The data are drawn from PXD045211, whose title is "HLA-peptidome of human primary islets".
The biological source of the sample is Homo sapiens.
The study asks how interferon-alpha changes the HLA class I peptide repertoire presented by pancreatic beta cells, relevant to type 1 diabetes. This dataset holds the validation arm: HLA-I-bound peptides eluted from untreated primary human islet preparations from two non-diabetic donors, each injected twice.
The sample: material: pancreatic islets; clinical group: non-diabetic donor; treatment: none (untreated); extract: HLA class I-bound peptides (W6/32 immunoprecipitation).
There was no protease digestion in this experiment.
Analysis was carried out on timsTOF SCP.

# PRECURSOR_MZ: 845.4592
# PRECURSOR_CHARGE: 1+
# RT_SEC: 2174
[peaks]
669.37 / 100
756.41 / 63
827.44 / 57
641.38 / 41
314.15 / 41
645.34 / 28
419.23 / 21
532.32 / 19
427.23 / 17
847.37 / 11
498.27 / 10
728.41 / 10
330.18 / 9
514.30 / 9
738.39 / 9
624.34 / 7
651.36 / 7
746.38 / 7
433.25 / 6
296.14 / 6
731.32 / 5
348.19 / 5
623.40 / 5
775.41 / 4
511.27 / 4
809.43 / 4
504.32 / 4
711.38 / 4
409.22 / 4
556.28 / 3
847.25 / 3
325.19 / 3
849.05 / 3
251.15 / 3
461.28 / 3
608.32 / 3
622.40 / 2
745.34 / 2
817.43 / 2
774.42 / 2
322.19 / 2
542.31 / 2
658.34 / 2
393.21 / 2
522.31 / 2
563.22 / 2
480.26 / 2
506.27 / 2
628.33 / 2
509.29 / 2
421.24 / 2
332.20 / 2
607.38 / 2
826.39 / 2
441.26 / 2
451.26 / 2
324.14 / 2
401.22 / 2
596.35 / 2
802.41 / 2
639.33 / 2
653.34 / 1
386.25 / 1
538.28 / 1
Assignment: VTFALHSA, confident
Mods: none | Theoretical neutral mass: 844.4443 Da | Precursor error: +9.0 ppm | Share of listed intensity explained: 79% | Bond coverage: 7 of 7 | Protein match: Angio-associated migratory cell protein (AAMP, Q13685) | Neutral mass: 844.452 Da | Residues the ladder does not order: none
Labelled peaks:
mz,ion
251.15,internal LH
296.14,y3-H2O
314.15,y3
322.19,internal ALH
332.20,internal FAL
348.19,b3
401.22,b4-H2O
409.22,y4-H2O
419.23,b4
427.23,y4
480.26,y5-H2O
498.27,y5
504.32,a5
514.30,b5-H2O
532.32,b5
641.38,a6
645.34,y6
651.36,b6-H2O
669.37,b6
728.41,a7
738.39,b7-H2O
746.38,y7
756.41,b7
827.44,prec-H2O